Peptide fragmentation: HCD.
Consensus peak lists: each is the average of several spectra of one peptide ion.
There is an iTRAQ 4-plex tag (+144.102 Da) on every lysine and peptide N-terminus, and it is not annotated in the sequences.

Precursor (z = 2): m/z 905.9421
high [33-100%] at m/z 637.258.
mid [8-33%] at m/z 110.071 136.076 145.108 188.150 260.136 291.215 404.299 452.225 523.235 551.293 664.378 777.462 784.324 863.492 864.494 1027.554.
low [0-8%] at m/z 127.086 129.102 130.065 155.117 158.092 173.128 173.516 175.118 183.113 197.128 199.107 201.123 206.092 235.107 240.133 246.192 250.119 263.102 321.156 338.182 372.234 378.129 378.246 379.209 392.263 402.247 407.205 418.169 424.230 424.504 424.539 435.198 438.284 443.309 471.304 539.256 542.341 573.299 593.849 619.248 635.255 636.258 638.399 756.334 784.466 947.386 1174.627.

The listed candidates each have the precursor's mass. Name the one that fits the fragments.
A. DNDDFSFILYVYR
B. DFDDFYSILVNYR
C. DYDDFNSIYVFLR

Candidate B: DFDDFYSILVNYR. Matched b and y ions per candidate: 3 for A, 14 for B and 2 for C.

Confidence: confident
Assigned peaks: 175.12 -> y1, 338.18 -> y2, 452.23 -> y3, 551.29 -> y4, 664.38 -> y5, 777.46 -> y6, 864.49 -> y7, 1027.55 -> y8, 1174.63 -> y9, 260.14 -> b1, 407.21 -> b2, 637.26 -> b4, 784.32 -> b5, 947.39 -> b6, 158.09 -> y1-NH3, 321.16 -> y2-NH3, 435.20 -> y3-NH3, 619.25 -> b4-H2O, 379.21 -> a2, 756.33 -> a5, 173.13 -> int(SI-CO), 183.11 -> int(SI-H2O), 201.12 -> int(SI), 235.11 -> int(FD-CO), 263.10 -> int(FD), 378.13 -> int(FDD), 136.08 -> imm. Y, 145.11 -> cleaved tag